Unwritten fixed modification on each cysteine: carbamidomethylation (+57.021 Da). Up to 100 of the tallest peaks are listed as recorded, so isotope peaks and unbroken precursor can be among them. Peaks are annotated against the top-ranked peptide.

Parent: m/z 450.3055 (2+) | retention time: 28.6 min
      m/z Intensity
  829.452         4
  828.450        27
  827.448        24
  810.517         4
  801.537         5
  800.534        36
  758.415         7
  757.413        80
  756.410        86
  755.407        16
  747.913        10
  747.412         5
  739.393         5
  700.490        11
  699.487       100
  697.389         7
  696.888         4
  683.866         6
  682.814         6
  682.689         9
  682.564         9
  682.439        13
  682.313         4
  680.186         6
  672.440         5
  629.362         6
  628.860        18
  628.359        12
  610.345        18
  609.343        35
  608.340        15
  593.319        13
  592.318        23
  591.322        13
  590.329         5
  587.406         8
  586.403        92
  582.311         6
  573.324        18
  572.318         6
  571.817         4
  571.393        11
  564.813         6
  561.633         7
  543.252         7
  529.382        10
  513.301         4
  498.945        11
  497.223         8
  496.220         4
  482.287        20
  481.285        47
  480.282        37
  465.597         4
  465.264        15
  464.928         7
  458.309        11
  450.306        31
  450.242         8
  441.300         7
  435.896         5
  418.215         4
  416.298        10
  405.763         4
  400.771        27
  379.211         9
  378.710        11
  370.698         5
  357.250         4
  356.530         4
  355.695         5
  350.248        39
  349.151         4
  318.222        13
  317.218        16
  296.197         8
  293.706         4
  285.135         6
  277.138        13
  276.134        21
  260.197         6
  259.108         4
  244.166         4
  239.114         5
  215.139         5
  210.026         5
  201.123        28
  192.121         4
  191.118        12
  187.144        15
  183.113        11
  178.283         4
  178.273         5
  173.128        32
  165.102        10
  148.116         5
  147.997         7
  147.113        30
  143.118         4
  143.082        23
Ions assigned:
y1 +K 147.113
y3 +IR 416.298
y4 +L 529.382
y5 +G 586.403
y5 2+ 293.706
y6 +L 699.487
y6 2+ 350.248
y7 +T 800.534
y7 2+ 400.771
b2 +VT 201.123
b2-H2O 183.113
b3-H2O 296.197
a2 173.128
parent-H2O 2+ 441.300
parent 2+ 450.306
y1 M+1 148.116
y5 M+1 587.406
y6 M+1 700.490
y7 M+1 801.537
Top candidate: VTLGLIRK
Conf.: 99%
PTMs: none
Molecular formula: C41H78N12O10
Mass error: +0.1 ppm
Matched intensity: 34%
Stretches of unproven order: I6-R7
Likely interfering peptide: AAFQYGIK, charge 2, m/z 449.25; its peaks: b2 143.082, y2 260.197, y3 317.218, y4 480.282, y5 608.340, y6 755.407

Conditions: Species in the dataset: Homo sapiens and Mus musculus. The enzyme used for digestion was trypsin. Precursors were fragmented using HCD; instrument: Orbitrap Fusion Lumos.